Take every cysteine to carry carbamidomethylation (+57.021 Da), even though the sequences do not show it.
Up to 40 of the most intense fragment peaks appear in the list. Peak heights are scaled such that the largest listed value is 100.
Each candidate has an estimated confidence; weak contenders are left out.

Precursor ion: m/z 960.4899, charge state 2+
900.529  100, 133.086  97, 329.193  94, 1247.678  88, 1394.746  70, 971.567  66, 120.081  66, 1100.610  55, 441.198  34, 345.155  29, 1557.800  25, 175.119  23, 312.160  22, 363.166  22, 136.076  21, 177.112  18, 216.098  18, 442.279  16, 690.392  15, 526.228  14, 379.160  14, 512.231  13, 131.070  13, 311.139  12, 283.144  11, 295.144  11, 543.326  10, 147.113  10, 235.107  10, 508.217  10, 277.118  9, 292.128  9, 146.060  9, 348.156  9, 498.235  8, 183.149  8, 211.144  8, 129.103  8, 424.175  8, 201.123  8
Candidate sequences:
#1 FSQYFFEAPIFTIPGR, 99%
Share of listed intensity explained: 78%
Cleavages seen: 12 of 15
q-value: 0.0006
Fragment assignments:
900.529  100 y8, 133.086  97 unassigned, 329.193  94 y3, 1247.678  88 y11, 1394.746  70 y12, 971.567  66 y9, 120.081  66 imm(F), 1100.610  55 y10, 441.198  34 unassigned, 345.155  29 b3-H2O, 1557.800  25 y13, 175.119  23 y1, 312.160  22 unassigned, 363.166  22 b3, 136.076  21 imm(Y), 177.112  18 unassigned, 216.098  18 internal-SQ, 442.279  16 y4, 690.392  15 y6, 526.228  14 b4, 379.160  14 internal-SQY, 512.231  13 unassigned, 131.070  13 unassigned, 311.139  12 internal-YF, 283.144  11 internal-YF-CO, 295.144  11 internal-FF, 543.326  10 y5, 147.113  10 unassigned, 235.107  10 b2, 508.217  10 b4-H2O, 277.118  9 internal-FE, 292.128  9 internal-QY, 146.060  9 unassigned, 348.156  9 internal-FEA, 498.235  8 a4, 183.149  8 internal-PI-CO, 211.144  8 internal-PI, 129.103  8 unassigned, 424.175  8 unassigned, 201.123  8 unassigned

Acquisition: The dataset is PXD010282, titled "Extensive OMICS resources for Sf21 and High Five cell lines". Species in the dataset: Spodoptera frugiperda and Trichoplusia ni. Recorded for this sample: strain: Sf21; material: cells; extract: tryptic peptides, high pH reversed-phase prefractionated; method: MaxQuant Andromeda peak list, HCD FTMS. Enzyme: trypsin. The software merged each recognised isotope cluster into one peak at charge 1.